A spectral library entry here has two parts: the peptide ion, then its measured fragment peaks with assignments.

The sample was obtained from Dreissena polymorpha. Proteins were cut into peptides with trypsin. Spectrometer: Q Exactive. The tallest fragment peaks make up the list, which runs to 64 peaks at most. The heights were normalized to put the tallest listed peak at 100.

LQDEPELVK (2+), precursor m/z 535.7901
74.0606=4
84.0449=27 = imm(E-H2O)
84.0813=39 = imm(K-NH3)
86.0969=100 = imm(L/I)
88.0397=3 = imm(D)
101.0713=18 = imm(Q)
102.0553=12 = imm(E)
104.0531=6
110.0716=25
112.0869=4
120.0809=35
127.0870=4
129.0658=4
129.1023=35 = y1-H2O
130.0862=10 = y1-NH3
131.1178=23
136.0756=20
141.1024=4
147.1126=18 = y1
155.0817=4
158.0927=4
167.0553=6
175.1188=24
186.1238=5
197.1275=4
199.1082=3
200.1397=5
208.0972=6
213.1103=3
225.1219=9 = b2-NH3
226.1189=4
227.0660=3
227.1020=17
239.0953=4
242.1503=9 = b2
244.0928=4
244.1293=4
246.1806=9 = y2
286.1500=4
299.0615=29
304.1636=4
340.1879=12 = int. PEL
359.0282=5
359.2627=7 = y3
375.1987=10
415.0364=8
432.2284=3
439.2523=5 = int. PELV
470.2405=5 = y8-H2O++
471.1708=5 = int. DEPE
485.7683=5
486.2335=6
545.3265=3
582.2018=4
584.2560=6
585.3601=18 = y5
616.3350=4
696.3917=4 = y6-H2O
714.4061=5 = y6
779.4020=4
829.4313=17 = y7
873.4756=4
940.4621=8 = y8-NH3
957.4916=3 = y8
Chance of being right: 99%